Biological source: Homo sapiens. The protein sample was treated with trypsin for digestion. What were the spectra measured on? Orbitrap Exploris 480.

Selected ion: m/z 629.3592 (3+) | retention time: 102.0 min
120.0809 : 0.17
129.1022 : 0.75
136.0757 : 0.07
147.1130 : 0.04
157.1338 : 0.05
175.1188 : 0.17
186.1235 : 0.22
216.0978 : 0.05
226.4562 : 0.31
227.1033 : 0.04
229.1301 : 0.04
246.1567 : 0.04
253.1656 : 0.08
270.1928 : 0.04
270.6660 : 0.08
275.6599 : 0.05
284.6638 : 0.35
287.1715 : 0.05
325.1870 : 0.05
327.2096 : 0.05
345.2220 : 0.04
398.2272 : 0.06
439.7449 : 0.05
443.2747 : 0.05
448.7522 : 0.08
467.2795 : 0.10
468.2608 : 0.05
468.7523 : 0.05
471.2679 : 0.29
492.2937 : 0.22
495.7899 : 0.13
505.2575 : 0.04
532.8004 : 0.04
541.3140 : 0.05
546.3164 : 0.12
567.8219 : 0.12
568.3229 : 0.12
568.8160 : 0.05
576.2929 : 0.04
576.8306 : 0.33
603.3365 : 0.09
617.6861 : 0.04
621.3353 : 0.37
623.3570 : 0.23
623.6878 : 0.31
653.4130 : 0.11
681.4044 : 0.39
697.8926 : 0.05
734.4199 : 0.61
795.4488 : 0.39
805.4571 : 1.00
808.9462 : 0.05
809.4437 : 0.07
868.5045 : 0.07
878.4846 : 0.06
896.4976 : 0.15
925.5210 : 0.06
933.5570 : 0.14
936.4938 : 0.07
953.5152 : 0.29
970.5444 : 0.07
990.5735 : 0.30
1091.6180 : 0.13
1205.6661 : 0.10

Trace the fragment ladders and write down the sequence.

Taking the precursor at m/z 629.3592 with its charge of 3+, we get a neutral mass of 1885.056 Da.

y ladder from the C-terminus, baseline water + proton = 19.018:
y1 175.1188: +156.1010 = R
y2 246.1567: +71.0379 = A
y3 345.2220: +99.0653 = V
y4 492.2937: +147.0717 = F
y5 621.3353: +129.0416 = E
y6 734.4199: +113.0846 = L/I
y7 805.4571: +71.0372 = A
y8 933.5570: +128.0999 = K
y9 990.5735: +57.0165 = G
y10 1091.6180: +101.0445 = T
y11 1205.6661: +114.0481 = N
Difference between MH+ and the last y ion: 680.40 = a gap of unknown composition

Starting from a proton (1.007), the b series reads from the N-terminus:
b2 270.1928: +269.1855 = possibly L/I + R (order not shown)
b(n) 471.2679: +201.0751 = possibly N + S (order not shown)
b(n) 568.3229: +97.0550 = P
b(n) 681.4044: +113.0815 = L/I
b(n) 795.4488: +114.0444 = N
b(n) 896.4976: +101.0488 = T
b(n) 953.5152: +57.0176 = G

Result: [269.1855][201.0751]PLNTGKALEFVAR, incomplete where a mass is shown. L = Leu or Ile.

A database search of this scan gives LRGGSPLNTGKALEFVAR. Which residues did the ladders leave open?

LR accounts for the 269.1855 gap (calc. 269.185).
GGS accounts for the 201.0751 gap (calc. 201.075).
Total: 1885.053 Da calculated, 1885.056 Da from the precursor.

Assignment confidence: 99%
Peak annotations:
- 175.1188: y1
- 246.1567: y2
- 345.2220: y3
- 492.2937: y4
- 621.3353: y5
- 734.4199: y6
- 805.4571: y7
- 933.5570: y8
- 467.2795: y8^2+
- 990.5735: y9
- 495.7899: y9^2+
- 1091.6180: y10
- 546.3164: y10^2+
- 1205.6661: y11
- 603.3365: y11^2+
- 808.9462: y16^2+
- 270.1928: b2
- 471.2679: b5
- 568.3229: b6
- 284.6638: b6^2+
- 681.4044: b7
- 795.4488: b8
- 398.2272: b8^2+
- 896.4976: b9
- 448.7522: b9^2+
- 953.5152: b10
- 541.3140: b11^2+
- 576.8306: b12^2+
- 697.8926: b14^2+
- 229.1301: y2-NH3
- 253.1656: b2-NH3
- 275.6599: b6-H2O^2+
- 878.4846: b9-H2O
- 439.7449: b9-H2O^2+
- 936.4938: b10-NH3
- 468.2608: b10-H2O^2+
- 468.7523: b10-NH3^2+
- 532.8004: b11-NH3^2+
- 567.8219: b12-H2O^2+
- 443.2747: a5
- 653.4130: a7
- 868.5045: a9
- 925.5210: a10
- 623.3570: precursor-H2O^3+
- 623.6878: precursor-NH3^3+
- 186.1235: int GK
- 216.0978: int NT
- 287.1715: int TGK
- 325.1870: int PLN
- 120.0809: imm. F
- 809.4437: y16^2+ 13C